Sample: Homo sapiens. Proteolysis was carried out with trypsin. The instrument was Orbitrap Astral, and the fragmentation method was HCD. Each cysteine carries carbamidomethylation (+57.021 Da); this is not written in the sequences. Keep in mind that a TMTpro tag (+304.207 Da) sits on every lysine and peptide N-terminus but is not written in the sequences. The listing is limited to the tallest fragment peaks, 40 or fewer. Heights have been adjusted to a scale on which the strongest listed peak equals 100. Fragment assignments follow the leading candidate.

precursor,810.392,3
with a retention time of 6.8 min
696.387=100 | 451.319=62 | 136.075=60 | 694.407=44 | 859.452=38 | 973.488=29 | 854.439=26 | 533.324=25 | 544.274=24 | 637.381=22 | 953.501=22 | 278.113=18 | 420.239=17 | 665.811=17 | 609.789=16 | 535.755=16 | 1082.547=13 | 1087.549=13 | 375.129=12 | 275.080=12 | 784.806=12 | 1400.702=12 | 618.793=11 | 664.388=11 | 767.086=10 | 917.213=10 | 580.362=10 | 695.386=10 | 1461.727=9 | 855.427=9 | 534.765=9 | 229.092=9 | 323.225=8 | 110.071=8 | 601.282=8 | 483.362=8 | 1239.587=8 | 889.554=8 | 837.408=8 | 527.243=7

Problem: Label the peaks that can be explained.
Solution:
- Imm-Y, 136.075
- int(NN), 229.092
- int(CGG), 275.080
- int(YN), 278.113
- b1, 420.239
- y1, 451.319
- b2, 533.324
- y2, 580.362
- y3, 637.381
- y4, 694.407
- b3, 696.387
- y5-NH3, 837.408
- y5, 854.439
- b4, 859.452
- y6, 953.501
- b5, 973.488
- y7, 1082.547
- b6, 1087.549

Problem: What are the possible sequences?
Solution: DIYYNNMEEVCGGEK
Certainty: 99%

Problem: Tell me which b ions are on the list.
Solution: b1, b2, b3, b4, b5 and b6.

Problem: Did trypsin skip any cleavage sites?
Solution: No.

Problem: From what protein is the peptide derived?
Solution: Atlastin-3 (ATL3, Q6DD88), residues 361 to 375.

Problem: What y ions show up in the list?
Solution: y1, y2, y3, y4, y5, y6 and y7.